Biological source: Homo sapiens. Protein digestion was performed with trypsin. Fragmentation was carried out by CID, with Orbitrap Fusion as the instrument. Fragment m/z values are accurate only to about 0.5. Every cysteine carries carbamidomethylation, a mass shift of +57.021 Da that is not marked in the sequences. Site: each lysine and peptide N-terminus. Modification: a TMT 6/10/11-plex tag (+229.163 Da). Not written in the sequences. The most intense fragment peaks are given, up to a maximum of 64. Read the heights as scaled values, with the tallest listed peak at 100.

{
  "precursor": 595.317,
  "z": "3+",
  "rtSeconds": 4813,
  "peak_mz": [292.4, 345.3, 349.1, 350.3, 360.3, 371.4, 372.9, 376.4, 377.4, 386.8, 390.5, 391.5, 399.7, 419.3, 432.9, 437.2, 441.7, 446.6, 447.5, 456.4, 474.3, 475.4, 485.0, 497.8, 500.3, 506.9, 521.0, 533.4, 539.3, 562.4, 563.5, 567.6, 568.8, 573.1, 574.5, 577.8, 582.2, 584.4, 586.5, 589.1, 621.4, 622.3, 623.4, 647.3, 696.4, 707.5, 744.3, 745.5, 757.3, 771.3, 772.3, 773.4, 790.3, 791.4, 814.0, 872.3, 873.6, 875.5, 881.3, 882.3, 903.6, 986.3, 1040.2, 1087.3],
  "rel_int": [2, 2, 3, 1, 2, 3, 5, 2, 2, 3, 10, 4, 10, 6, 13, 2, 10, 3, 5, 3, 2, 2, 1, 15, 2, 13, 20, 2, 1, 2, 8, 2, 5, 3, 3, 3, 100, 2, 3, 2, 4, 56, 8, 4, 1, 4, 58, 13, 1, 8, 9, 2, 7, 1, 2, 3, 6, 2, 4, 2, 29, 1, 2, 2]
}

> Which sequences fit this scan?
NYDPALHPFEVPR
Match confidence: 99%

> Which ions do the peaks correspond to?
371.4 is y3; 372.9 is y6(2+); 441.7 is y7(2+); 497.8 is y8(2+); 500.3 is y4; 521.0 is b7(2+); 533.4 is y9(2+); 582.2 is y10(2+); 622.3 is b3; 623.4 is b3 isotope; 647.3 is y5; 707.5 is b10(2+); 744.3 is y6; 745.5 is y6 isotope; 772.3 is b5-H2O; 773.4 is b5-H2O isotope; 790.3 is b5; 791.4 is b5 isotope; 881.3 is y7; 882.3 is y7 isotope; 903.6 is b6

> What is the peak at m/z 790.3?
The ion at m/z 790.3 is b5, corresponding to the first 5 residues (NYDPA), charge 1+.